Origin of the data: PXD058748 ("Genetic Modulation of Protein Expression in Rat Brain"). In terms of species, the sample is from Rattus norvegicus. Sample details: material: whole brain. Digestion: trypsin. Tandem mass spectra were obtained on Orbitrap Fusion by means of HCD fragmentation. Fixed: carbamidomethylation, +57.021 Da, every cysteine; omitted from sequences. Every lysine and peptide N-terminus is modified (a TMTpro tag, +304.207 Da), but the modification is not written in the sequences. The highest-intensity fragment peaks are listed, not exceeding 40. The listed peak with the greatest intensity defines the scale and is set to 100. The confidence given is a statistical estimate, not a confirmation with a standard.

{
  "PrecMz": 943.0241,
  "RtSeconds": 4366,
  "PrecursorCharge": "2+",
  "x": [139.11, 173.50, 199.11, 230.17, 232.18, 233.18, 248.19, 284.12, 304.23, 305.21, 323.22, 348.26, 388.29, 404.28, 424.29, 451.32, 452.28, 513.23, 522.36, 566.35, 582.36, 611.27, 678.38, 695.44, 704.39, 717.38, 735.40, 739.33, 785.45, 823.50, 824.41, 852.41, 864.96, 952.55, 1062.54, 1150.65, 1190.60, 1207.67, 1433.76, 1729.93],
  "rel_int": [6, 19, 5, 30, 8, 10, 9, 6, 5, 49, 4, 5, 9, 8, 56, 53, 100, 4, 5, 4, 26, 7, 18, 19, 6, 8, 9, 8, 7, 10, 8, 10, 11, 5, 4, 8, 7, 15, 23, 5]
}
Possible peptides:
1) FPEGPTEQLMK, near certain
Modifications: only the fixed ones | Mass error: +1.3 ppm | Intensity explained: 70% | Backbone bonds with an ion: 8 of 10 | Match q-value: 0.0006 | Protein match: Bifunctional epoxide hydrolase 2 (Ephx2, P80299) | Residues: 45-55 | Order not fixed by the main ion series: P2-E3, P5-T6
Fragment matches: int PT 199.11, int PEG 284.12, whole tag 305.21, a1 424.29, y1 451.32, b1 452.28, y2 582.36, int PEGPTE 611.27, b3 678.38, y3 695.44, y10++ 717.38, b4 735.40, y4 823.50, y5 952.55, b7 1062.54, y7 1150.65, b8 1190.60, y8 1207.67, y10 1433.76